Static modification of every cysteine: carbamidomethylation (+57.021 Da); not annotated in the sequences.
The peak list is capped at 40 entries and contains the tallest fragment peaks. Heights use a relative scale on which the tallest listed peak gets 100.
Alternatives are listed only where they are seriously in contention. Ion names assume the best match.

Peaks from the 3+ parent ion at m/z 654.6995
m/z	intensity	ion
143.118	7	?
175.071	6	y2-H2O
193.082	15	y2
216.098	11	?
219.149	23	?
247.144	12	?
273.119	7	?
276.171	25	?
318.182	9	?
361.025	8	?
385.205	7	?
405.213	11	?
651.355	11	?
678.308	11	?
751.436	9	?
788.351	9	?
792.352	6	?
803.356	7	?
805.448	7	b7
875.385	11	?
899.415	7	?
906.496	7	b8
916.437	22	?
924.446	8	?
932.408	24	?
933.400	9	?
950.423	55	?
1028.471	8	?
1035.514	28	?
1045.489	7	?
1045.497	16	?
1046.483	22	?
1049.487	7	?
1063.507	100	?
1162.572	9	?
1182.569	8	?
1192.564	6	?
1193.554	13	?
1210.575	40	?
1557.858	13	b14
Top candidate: M(ox)KTTLTLTPLKPTDVLSS
Estimated probability: 60%

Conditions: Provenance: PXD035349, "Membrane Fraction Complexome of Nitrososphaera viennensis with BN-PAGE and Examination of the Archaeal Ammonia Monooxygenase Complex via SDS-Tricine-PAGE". The specimen is from Nitrososphaera viennensis EN76. Membrane fractions were isolated by ultracentrifugation, solubilised with DDM and separated by 3-12% BN-PAGE or 15% SDS-Tricine-PAGE. Gel bands were reduced, alkylated and digested with trypsin, chymotrypsin or GluC, then desalted on C18 StageTips. Analysis by nanoLC-MS/MS on a Q Exactive HF-X with HCD. Digestion enzyme: trypsin. Fragments with a clear isotope pattern were recalculated as singly charged ions.